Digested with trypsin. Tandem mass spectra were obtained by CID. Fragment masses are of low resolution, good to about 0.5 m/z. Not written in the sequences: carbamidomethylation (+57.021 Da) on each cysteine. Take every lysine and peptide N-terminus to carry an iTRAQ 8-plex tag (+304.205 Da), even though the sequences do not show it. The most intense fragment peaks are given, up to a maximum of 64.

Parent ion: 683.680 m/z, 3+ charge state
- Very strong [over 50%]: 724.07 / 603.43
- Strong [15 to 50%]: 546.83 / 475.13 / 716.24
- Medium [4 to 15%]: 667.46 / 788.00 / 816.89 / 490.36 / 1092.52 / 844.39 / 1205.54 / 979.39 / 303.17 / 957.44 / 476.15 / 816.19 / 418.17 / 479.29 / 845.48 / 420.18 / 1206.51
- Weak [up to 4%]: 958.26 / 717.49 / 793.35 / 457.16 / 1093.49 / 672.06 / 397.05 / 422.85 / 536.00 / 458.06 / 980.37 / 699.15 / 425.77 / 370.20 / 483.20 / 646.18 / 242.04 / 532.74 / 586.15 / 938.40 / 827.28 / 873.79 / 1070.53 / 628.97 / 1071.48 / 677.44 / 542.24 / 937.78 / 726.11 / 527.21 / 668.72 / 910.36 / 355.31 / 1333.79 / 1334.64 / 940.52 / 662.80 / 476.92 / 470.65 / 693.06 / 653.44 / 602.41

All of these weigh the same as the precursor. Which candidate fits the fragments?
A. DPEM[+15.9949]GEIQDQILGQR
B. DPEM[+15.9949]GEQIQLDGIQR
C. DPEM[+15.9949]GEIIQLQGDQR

DPEM[+15.9949]GEIIQLQGDQR (C). Per candidate, the matched b and y ions number 12 for A, 8 for B and 19 for C.

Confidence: very strong
Fragment matches: 303.17: y2 | 418.17: y3 | 420.18: b1 | 422.85: y7^2 | 457.16: y4-H2O | 475.13: y4 | 476.15: y4 M+1 | 479.29: y8^2 | 490.36: b6^2 | 536.00: y9^2 | 546.83: b7^2 | 586.15: y5-NH3 | 603.43: b8^2 | 646.18: b3 | 667.46: b9^2 | 716.24: y6 | 724.07: b10^2 | 788.00: b11^2 | 793.35: b4 | 816.89: b12^2 | 844.39: y7 | 845.48: y7 M+1 | 957.44: y8 | 958.26: y8 M+1 | 979.39: b6 | 980.37: b6 M+1 | 1070.53: y9 | 1092.52: b7 | 1093.49: b7 M+1 | 1205.54: b8 | 1206.51: b8 M+1